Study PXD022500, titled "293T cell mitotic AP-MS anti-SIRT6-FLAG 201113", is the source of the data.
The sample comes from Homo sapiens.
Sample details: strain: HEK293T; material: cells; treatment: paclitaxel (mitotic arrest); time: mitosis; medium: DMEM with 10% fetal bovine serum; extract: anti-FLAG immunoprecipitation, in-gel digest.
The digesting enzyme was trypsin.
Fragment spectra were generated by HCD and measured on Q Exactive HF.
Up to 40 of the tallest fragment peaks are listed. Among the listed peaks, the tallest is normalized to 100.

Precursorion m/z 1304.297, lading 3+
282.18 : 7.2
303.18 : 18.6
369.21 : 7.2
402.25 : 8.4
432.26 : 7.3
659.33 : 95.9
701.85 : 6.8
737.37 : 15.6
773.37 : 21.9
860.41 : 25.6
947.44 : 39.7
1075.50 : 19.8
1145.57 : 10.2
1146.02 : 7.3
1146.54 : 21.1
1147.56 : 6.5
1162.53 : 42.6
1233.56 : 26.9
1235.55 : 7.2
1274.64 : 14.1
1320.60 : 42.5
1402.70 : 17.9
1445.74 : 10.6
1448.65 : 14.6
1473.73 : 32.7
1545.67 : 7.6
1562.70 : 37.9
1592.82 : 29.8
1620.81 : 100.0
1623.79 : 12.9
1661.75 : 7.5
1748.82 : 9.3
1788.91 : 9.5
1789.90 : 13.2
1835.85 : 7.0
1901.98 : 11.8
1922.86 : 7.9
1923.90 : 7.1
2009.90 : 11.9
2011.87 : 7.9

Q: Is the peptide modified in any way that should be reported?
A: Yes. To be listed: carbamidomethylation on C32.

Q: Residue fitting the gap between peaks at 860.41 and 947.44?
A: The difference is 87.03, which corresponds to serine (S), residue mass 87.03.

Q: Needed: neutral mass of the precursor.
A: The expression (m/z − 1.00728) × 3 evaluates to 3909.869 Da.

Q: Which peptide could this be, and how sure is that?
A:
1. LLYEIQNRDEQAFPALSSSSVNQSASQSSNPC[Carbamidomethyl]VQR 99%

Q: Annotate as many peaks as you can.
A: 1620.81 is b13+; 659.33 is y5+; 1162.53 is y10+; 1320.60 is y12+; 947.44 is y8+; 1562.70 is y14+; 1473.73 is b12+; 1592.82 is a13+; 1233.56 is y11+; 860.41 is y7+; 773.37 is y6+; 1075.50 is y9+; 303.18 is y2+; 1402.70 is b11+; 737.37 is b12++; 1448.65 is y13+; 1274.64 is b10+; 1789.90 is b15+ M+1; 2009.90 is y19+; 1901.98 is b16+; 1445.74 is a12+; 1788.91 is b15+; 402.25 is y3+; 1922.86 is y18+; 1545.67 is y14-NH3+; 282.18 is int PAL; 369.21 is int PALS; 701.85 is b11++

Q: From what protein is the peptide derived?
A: OTU domain-containing protein 4 (OTUD4, Q01804), residues 458 to 492.

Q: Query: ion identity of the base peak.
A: You are looking at b13+ at m/z 1620.81, which corresponds to the first 13 residues (LLYEIQNRDEQAF), charge 1+.

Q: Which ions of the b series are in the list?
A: b10, b11, b12, b13, b15 and b16.

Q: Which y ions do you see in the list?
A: y2, y3, y5, y6, y7, y8, y9, y10, y11, y12, y13, y14, y18 and y19.